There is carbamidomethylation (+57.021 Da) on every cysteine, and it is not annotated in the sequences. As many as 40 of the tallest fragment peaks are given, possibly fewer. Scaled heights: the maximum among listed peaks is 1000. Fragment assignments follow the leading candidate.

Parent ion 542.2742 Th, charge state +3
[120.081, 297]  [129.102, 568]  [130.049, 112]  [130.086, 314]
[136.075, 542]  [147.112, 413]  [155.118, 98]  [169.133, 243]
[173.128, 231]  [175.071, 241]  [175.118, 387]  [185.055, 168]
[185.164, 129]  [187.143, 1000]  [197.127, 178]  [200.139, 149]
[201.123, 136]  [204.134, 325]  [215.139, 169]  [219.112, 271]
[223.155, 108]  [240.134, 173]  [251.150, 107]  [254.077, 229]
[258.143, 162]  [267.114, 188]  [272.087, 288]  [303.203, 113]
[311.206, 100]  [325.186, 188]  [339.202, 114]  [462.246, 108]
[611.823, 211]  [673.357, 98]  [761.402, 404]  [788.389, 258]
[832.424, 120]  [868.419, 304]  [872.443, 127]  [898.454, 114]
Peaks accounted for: y1 = 147.112, y7 = 761.402, y8 = 898.454, y11^2 = 611.823, y1-H2O = 129.102, y1-NH3 = 130.086, y2-H2O = 258.143, b2-H2O = 185.055, b3-H2O = 272.087, a2 = 175.071, PVQ internal = 325.186, PVQH internal = 462.246
Proposed sequence: DSSLPVQHPSSLTEK, probability 0.90
PTMs: none
Monoisotopic mass: 1623.8104 Da
Precursor mass error: -5.9 ppm
Matched intensity: 34%
Backbone bonds with an ion: 4 of 14
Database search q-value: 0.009
Source protein: DNA excision repair protein ERCC-6 (Ercc6, F8VPZ5)
Protein positions: 1327-1341
Order not shown by the fragments: D1-L4, P5-Q7, P9-E14

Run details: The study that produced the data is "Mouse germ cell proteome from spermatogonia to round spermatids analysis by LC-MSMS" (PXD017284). Organism(s): Mus musculus. Conditions of this sample: material: male germ cells; fraction: fraction 1. Protein digestion was performed with trypsin. The instrument in this experiment was Q Exactive HF; ions were fragmented by HCD.